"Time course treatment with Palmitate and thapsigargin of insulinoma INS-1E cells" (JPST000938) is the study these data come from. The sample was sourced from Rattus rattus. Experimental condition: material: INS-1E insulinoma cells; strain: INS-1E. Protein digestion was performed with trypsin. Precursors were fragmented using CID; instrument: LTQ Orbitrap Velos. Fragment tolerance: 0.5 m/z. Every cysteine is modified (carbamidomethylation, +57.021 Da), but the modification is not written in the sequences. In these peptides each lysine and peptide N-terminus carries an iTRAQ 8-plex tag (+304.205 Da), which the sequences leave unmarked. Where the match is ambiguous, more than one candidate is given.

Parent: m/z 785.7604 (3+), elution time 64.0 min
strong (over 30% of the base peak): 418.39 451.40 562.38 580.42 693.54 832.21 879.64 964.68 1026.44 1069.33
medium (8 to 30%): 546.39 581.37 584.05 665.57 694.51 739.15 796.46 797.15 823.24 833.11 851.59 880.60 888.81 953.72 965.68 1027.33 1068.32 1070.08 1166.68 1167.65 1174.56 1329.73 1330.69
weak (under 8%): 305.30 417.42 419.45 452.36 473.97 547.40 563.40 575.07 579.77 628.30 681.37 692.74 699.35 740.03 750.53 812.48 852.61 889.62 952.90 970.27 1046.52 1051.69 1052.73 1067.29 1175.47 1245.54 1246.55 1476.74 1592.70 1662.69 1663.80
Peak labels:
418.39 → b1+
419.45 → b1+ isotope
451.40 → y1+
452.36 → y1+ isotope
546.39 → b2+
547.40 → b2+ isotope
562.38 → y2-H2O+
575.07 → b8-H2O++
580.42 → y2+
581.37 → y2+ isotope
584.05 → b8++
665.57 → b9++ or a3+
693.54 → y3+ or b3+
739.15 → b10++
750.53 → b4+
796.46 → b11++
823.24 → b12-H2O++ or y12-H2O++
832.21 → y12++ or b12++
851.59 → b5+
852.61 → b5+ isotope
879.64 → y5+
880.60 → y5+ isotope
888.81 → b13++
964.68 → b6+
965.68 → b6+ isotope
1051.69 → b7+
1052.73 → b7+ isotope
1166.68 → b8+
1167.65 → b8+ isotope
1329.73 → b9+
1330.69 → b9+ isotope
1476.74 → b10+
Top candidate: IQFGTLSDYFDALEK (confidence 99%)
Modifications: only the fixed ones
Monoisotopic mass: 2354.2619 Da
Precursor error: -1.1 ppm
Share of listed intensity explained: 69%
Cleavages seen: 12 of 14
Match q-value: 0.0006
Order not fixed by the main ion series: F3-G4, A12-L13